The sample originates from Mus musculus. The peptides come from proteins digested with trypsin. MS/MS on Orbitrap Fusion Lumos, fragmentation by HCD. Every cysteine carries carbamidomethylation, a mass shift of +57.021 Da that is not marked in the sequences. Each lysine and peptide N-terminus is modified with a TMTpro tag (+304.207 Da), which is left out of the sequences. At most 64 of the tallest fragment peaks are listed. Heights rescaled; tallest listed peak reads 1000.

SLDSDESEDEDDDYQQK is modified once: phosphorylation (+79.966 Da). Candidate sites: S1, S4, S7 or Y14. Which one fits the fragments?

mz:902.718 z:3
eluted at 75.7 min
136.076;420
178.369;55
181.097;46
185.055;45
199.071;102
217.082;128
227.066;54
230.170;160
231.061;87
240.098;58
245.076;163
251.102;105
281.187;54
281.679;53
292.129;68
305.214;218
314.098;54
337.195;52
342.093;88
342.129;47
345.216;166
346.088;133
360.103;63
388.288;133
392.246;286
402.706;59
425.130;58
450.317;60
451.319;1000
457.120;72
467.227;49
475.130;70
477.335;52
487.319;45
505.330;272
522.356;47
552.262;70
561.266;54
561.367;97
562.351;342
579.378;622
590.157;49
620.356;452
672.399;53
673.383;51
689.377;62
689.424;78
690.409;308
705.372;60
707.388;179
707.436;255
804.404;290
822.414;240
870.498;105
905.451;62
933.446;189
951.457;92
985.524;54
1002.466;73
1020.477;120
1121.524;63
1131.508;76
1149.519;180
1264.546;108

Localization to S7 is in line with b4 at 707.388, b5 at 822.414 and b6 at 951.457; localization to S4 is not. Fits S7, not S1: b1 at 392.246, b2 at 505.330 and b3 at 620.356. Judged by y4 at 870.498 and y5 at 985.524, the fit is to S7 and not to Y14. The modification is assigned to S7: SLDSDES(+79.97)EDEDDDYQQK.

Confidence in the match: 0.98
Assignments: {"y1": 451.319, "y2": 579.378, "y3": 707.436, "y4": 870.498, "y5": 985.524, "b1": 392.246, "b2": 505.330, "b3": 620.356, "b4": 707.388, "b5": 822.414, "b6": 951.457, "y2-H2O": 561.367, "y2-NH3": 562.351, "y2-NH3²⁺": 281.679, "y3-H2O": 689.424, "y3-NH3": 690.409, "b2-H2O": 487.319, "b4-H2O": 689.377, "b5-H2O": 804.404, "b6-H2O": 933.446, "b7-H3PO4": 1020.477, "b8-H3PO4": 1149.519, "b9-H3PO4": 1264.546, "a2": 477.335, "internal-DE-CO": 217.082, "internal-DE-H2O": 227.066, "internal-DD": 231.061, "internal-DE": 245.076, "internal-YQ": 292.129, "internal-DED-H2O": 342.093, "internal-DDD": 346.088, "internal-DED": 360.103, "internal-DEDD": 475.130, "imm(Y)": 136.076, "intact tag": 305.214}